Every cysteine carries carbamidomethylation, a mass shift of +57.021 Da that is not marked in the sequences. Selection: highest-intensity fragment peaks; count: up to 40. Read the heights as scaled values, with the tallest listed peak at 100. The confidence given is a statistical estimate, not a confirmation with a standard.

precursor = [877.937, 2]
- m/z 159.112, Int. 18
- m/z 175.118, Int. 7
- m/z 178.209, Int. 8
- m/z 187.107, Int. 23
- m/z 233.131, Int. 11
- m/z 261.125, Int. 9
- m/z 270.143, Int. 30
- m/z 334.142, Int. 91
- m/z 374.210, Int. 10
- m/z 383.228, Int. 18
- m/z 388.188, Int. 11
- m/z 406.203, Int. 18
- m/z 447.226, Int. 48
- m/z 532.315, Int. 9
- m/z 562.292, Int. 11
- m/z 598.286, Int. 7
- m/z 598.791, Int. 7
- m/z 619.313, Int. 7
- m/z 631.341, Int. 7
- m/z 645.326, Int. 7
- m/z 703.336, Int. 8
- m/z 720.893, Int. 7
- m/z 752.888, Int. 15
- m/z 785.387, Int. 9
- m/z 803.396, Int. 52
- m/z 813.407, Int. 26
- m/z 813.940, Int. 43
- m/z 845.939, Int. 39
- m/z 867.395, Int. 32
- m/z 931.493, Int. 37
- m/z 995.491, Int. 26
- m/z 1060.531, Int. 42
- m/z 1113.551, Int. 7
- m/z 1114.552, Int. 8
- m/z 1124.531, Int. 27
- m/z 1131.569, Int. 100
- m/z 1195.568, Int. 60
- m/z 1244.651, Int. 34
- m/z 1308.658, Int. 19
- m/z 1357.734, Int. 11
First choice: SVM(+15.99)LIAEKGTM(+15.99)GVGSSR, confident, 99%
Chemical formula: C71H127N21O26S2
Explained intensity: 85%
Measured neutral mass: 1753.859 Da
Stretches of unproven order: S1-V2, G9-M11, G12-V13, G14-S16
Peak assignments:
175.118 y1
406.203 y4
562.292 y6
867.395 y9
995.491 y10
1124.531 y11
1195.568 y12
598.286 y12^2
1308.658 y13
187.107 b2
334.142 b3
447.226 b4
631.341 b6
388.188 y4-H2O
645.326 y7-CH4SO
803.396 y9-CH4SO
931.493 y10-CH4SO
1060.531 y11-CH4SO
1131.569 y12-CH4SO
1244.651 y13-CH4SO
1357.734 y14-CH4SO
270.143 b3-CH4SO
383.228 b4-CH4SO
159.112 a2
845.939 p-CH4SO^2
233.131 internal M(+15.99)L-CO
261.125 internal M(+15.99)L
374.210 internal M(+15.99)LI
598.791 y12^2 iso1

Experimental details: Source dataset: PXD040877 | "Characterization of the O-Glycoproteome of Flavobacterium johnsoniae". Origin (species): Flavobacterium johnsoniae UW101. The digestion used trypsin. Recorded on Orbitrap Fusion Lumos.